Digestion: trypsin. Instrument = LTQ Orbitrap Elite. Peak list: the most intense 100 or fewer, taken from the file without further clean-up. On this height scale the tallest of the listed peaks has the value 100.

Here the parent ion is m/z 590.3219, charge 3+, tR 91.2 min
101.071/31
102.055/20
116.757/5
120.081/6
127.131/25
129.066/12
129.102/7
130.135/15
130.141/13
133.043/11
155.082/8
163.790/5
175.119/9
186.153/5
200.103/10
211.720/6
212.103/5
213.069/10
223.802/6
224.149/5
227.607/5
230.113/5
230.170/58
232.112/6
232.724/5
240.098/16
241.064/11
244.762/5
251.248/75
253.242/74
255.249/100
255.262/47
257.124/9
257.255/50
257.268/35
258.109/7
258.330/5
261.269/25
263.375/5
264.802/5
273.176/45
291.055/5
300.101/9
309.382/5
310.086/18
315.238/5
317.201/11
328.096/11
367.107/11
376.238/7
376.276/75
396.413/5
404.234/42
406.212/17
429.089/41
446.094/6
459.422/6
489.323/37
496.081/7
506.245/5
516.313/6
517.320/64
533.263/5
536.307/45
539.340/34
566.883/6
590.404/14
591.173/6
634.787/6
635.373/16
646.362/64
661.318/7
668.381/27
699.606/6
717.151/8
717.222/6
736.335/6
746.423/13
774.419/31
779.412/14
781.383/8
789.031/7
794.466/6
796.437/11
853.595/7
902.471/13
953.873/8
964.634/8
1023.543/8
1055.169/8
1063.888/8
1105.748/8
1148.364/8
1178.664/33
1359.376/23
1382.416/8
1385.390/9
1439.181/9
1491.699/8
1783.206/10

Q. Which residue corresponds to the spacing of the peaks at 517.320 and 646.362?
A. It works out to 129.042, which fits glutamate (E) (residue mass 129.043).

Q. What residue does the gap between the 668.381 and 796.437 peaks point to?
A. The distance between the peaks is 128.056, which fits the residue mass of glutamine (Q), 128.059.

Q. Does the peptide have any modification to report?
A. Yes, record a TMT 6/10/11-plex tag on the N-terminus and a TMT 6/10/11-plex tag on K11.

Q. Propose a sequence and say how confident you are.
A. {"[TMT6plex]-SSIEQQAQEYK[TMT6plex]": "99%"}

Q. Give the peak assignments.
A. y(1) = 376.276, y(2) = 539.340, y(3) = 668.381, y(4) = 796.437, b(1) = 317.201, b(2) = 404.234, b(3) = 517.320, b(4) = 646.362, b(5) = 774.419, b(6) = 902.471, y(4)-NH3 = 779.412, a(2) = 376.238, a(3) = 489.323, a(5) = 746.423, immonium Q = 101.071, immonium E = 102.055, intact tag = 230.170, reporter ion = 127.131, reporter ion = 130.135, reporter ion = 130.141

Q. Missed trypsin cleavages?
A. None.

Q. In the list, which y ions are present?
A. y1, y2, y3 and y4.

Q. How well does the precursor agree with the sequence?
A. The computed m/z is 590.3209; the error is therefore +1.7 ppm.